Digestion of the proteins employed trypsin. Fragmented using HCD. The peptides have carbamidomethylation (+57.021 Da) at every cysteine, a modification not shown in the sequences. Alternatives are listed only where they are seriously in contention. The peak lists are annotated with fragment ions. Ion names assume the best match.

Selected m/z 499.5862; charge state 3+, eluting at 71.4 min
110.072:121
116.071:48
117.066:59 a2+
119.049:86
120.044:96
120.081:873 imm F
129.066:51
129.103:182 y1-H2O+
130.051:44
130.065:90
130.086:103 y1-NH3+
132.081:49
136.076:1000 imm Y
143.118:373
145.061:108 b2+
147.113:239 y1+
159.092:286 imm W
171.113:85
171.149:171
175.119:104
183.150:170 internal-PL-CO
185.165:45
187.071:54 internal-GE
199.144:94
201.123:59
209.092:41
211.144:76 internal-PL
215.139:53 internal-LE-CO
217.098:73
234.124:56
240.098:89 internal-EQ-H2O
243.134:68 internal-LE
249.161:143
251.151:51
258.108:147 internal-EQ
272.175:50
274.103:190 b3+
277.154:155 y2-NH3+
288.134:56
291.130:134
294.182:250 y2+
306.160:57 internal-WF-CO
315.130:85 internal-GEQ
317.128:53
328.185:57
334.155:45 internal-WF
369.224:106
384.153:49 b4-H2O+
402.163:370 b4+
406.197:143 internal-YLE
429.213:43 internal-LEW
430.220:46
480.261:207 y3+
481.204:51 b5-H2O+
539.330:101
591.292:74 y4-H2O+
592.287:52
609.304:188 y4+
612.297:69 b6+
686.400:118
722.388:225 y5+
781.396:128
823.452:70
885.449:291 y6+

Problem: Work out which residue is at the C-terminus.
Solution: Lysine, written K.

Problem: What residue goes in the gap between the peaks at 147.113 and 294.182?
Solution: That is a gap of 147.069, so it matches phenylalanine (F) (residue mass 147.068).

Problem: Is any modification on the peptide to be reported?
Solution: None.

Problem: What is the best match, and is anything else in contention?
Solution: SGEQPLYLEWFK
Conf.: 0.99
Close rivals: none in contention

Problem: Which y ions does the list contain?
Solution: y1, y2, y3, y4, y5 and y6.

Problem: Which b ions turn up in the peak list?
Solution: b2, b3, b4 and b6.

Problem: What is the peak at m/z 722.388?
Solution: m/z 722.388 is labelled y5+, which refers to the last 5 residues (LEWFK), charge 1+.